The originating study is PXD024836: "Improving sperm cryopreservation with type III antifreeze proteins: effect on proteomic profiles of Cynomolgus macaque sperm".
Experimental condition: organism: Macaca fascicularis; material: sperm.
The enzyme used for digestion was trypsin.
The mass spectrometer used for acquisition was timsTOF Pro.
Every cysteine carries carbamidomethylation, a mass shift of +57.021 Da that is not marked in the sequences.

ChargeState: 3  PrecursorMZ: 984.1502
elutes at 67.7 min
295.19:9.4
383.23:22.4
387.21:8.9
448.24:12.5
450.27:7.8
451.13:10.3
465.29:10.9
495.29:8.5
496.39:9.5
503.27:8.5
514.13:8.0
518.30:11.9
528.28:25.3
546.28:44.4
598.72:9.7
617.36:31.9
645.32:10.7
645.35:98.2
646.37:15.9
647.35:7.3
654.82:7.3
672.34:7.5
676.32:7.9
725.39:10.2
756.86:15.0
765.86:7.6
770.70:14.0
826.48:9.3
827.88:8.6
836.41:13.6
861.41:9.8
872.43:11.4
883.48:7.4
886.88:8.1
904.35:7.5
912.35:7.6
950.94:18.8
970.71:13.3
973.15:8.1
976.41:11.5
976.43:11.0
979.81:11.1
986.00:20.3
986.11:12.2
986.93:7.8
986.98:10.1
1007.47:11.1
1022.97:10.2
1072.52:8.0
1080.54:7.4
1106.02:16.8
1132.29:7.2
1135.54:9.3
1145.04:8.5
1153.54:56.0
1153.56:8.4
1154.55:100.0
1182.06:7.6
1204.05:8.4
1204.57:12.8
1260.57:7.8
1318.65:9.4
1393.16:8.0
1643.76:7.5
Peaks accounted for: 383.23 -> b4 | 528.28 -> b5-H2O | 546.28 -> b5 | 617.36 -> a6 | 645.35 -> b6 | 654.82 -> y11++ | 861.41 -> y7-H2O | 1007.47 -> y8 | 1145.04 -> y20-NH3++ | 1153.56 -> y20++
Suggested sequence: APITYVPPEDSMDLLTTVQAHYTYPK
Estimated confidence: 60%
Competing matches: none close